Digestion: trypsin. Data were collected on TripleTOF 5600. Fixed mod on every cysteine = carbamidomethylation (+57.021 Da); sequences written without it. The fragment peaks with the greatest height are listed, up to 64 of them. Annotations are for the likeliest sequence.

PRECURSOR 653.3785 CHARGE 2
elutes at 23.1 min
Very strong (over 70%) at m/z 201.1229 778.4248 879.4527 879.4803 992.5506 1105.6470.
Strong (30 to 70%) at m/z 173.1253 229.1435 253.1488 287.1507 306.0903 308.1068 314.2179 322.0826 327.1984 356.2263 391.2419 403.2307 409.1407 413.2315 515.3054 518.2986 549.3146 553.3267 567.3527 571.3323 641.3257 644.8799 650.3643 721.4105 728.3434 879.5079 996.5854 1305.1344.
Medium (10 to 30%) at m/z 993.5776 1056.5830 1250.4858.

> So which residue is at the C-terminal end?
Arginine, symbol R.

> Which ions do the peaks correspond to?
173.1253 → a2
201.1229 → b2
549.3146 → y5
553.3267 → y11^2+
567.3527 → b6-H2O
644.8799 → p-NH3^2+
650.3643 → y6
721.4105 → y7
778.4248 → y8
879.4803 → y9
992.5506 → y10
1105.6470 → y11

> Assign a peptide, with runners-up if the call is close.
TVLLTGATGFLGR
P(correct): 99%

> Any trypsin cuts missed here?
No.

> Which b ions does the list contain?
b2.